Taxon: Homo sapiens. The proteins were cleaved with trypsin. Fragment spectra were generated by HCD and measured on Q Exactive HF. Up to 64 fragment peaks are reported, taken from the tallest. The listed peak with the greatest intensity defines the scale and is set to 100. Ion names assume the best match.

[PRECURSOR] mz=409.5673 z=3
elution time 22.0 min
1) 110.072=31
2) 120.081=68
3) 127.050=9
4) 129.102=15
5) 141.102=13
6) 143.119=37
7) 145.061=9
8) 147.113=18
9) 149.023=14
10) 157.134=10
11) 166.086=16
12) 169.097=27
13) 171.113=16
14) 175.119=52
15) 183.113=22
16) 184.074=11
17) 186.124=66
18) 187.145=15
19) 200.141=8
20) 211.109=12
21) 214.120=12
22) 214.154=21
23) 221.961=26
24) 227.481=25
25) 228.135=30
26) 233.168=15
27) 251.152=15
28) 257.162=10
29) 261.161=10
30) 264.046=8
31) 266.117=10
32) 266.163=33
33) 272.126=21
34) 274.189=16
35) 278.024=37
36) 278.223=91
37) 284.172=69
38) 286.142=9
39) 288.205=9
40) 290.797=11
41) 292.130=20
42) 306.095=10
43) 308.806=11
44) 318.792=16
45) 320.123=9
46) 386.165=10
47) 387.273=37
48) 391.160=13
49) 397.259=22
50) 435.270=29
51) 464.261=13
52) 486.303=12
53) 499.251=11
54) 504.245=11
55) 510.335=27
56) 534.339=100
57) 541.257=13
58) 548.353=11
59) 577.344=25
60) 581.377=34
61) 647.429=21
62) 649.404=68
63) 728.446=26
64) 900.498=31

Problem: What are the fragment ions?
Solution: 110.07 = imm(H), 120.08 = imm(F), 129.10 = y1-H2O, 147.11 = y1, 200.14 = a2, 211.11 = b2-NH3, 228.14 = b2, 266.16 = y2-H2O, 284.17 = y2, 386.17 = int(NVD[Carbamidomethyl]), 391.16 = int(D[Carbamidomethyl]FA), 397.26 = y3, 435.27 = int(ALIH), 499.25 = b4, 504.25 = int(D[Carbamidomethyl]FAL), 581.38 = y5, 728.45 = y6, 900.50 = y7

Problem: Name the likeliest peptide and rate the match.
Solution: LNVD[Carbamidomethyl]FALIHK (prob. 90%)

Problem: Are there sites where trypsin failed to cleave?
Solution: None present.